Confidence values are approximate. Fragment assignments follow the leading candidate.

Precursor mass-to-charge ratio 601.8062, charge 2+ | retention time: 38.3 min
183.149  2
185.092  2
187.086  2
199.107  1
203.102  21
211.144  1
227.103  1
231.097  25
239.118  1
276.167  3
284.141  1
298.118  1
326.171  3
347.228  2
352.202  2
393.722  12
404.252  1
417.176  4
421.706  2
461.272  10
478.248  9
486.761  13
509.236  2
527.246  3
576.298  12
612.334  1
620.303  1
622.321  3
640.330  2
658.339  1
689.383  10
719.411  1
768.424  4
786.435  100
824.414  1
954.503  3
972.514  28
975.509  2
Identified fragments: {"y3": 347.228, "y4": 404.252, "y5": 461.272, "y6": 576.298, "y7": 689.383, "y8": 786.435, "y8++": 393.722, "y9": 972.514, "y9++": 486.761, "b2": 231.097, "b3": 417.176, "y8-H2O": 768.424, "y9-H2O": 954.503, "y9-NH3++": 478.248, "a2": 203.102, "internal-PL-CO": 183.149, "internal-PL": 211.144, "internal-WP": 284.141, "internal-PLD": 326.171, "internal-PLDGGS": 527.246}
Matches:
1. TEWPLDGGSIK: 99%
Chemical formula: C54H83N13O18
Precursor mass error: -0.0 ppm
Explained intensity: 90%
Backbone bonds with an ion: 7 of 10
Protein: Copper acquisition factor BIM1-like domain-containing protein (CTHT_0074010, G0SI03)
Taxon: Chaetomium thermophilum
Observed mass: 1201.598 Da

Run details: The material is from Thermochaetoides thermophila. The protease used was trypsin. The peptide ions were fragmented by HCD; the mass spectrometer was Orbitrap Fusion Lumos.